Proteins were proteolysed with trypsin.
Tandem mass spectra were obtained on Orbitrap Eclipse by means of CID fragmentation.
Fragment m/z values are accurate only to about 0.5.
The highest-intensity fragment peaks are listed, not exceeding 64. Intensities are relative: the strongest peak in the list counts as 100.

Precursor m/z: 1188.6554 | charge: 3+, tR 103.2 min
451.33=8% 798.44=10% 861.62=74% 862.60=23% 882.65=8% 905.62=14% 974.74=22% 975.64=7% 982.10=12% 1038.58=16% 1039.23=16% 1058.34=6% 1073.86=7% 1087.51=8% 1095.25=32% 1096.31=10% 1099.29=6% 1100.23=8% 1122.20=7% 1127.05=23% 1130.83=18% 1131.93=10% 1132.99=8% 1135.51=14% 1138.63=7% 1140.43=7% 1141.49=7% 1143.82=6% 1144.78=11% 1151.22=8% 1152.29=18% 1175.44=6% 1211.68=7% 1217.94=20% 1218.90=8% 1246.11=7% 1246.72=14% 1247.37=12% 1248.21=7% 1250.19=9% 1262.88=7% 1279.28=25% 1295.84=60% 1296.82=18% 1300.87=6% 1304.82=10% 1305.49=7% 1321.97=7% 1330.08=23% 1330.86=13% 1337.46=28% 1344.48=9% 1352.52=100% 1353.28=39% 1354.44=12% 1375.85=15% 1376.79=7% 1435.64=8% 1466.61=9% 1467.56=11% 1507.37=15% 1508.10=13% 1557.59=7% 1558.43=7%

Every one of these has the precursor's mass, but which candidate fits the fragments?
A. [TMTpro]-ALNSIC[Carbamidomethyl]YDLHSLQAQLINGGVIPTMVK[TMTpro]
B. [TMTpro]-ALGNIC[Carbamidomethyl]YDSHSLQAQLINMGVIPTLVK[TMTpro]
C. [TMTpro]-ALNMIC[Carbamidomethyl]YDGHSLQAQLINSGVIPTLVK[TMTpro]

B fits best. Matches (b and y ions) = 6 for A, 20 for B and 13 for C.

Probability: 0.99
Fragment assignments: 451.33 is y1, 861.62 is y5, 862.60 is y5 13C, 882.65 is b13++, 905.62 is a6, 974.74 is y6, 975.64 is y6 13C, 982.10 is b15++, 1038.58 is b16++, 1073.86 is y7, 1095.25 is b17++, 1130.83 is y8, 1131.93 is y8 13C, 1152.29 is b18++, 1211.68 is b8, 1217.94 is b19++, 1246.11 is b20++, 1295.84 is b21++, 1352.52 is b22++, 1375.85 is y10, 1376.79 is y10 13C, 1435.64 is b10, 1508.10 is b25++, 1557.59 is b26++